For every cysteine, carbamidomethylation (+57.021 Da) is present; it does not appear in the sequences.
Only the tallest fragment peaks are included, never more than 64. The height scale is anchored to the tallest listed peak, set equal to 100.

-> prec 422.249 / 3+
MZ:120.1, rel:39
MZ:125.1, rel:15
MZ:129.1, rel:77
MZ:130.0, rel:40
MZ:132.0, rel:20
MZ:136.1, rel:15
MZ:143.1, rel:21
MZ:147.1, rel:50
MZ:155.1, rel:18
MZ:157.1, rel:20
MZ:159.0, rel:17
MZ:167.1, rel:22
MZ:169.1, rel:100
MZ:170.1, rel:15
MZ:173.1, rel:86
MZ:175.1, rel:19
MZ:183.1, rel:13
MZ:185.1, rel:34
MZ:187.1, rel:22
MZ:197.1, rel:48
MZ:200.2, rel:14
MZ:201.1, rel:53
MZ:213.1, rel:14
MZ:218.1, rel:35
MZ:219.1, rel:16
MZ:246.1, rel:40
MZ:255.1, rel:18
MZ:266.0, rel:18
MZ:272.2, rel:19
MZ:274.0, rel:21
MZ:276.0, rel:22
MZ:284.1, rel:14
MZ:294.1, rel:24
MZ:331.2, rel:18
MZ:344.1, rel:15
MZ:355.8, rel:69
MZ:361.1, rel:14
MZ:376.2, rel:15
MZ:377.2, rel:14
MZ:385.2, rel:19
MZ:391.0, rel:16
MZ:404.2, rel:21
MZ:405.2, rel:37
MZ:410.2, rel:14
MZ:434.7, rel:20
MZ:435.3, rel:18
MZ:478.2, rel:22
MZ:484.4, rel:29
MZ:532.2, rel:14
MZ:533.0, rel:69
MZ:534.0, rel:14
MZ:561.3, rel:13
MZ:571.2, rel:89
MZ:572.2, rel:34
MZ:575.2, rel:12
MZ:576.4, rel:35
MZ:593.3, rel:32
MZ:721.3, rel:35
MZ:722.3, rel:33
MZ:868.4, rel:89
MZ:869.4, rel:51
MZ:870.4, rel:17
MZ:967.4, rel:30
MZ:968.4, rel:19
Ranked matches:
1. LSPVFKDFLAK	0.99
Modified residues: none
Elemental formula: C62H97N13O15
Share of listed intensity explained: 47%
Peak identities: 120.1: immonium F | 129.1: y_1-H2O | 147.1: y_1 | 173.1: a_2 | 183.1: b_2-H2O | 201.1: b_2 | 218.1: y_2 | 331.2: y_3 | 355.8: y_9+++ | 361.1: y_6++ | 434.7: y_7++ | 478.2: y_4 | 484.4: y_8++ | 533.0: y_9++ | 575.2: y_5-H2O | 576.4: y_10++ | 593.3: y_5 | 721.3: y_6 | 868.4: y_7 | 869.4: y_7 isotope | 967.4: y_8 | 968.4: y_8 isotope

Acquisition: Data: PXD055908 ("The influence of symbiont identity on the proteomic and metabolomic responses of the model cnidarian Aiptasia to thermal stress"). Organism: Exaiptasia diaphana. Protease: trypsin. Acquisition: HCD on Orbitrap Fusion Lumos. Fragment tolerance: 0.5 m/z.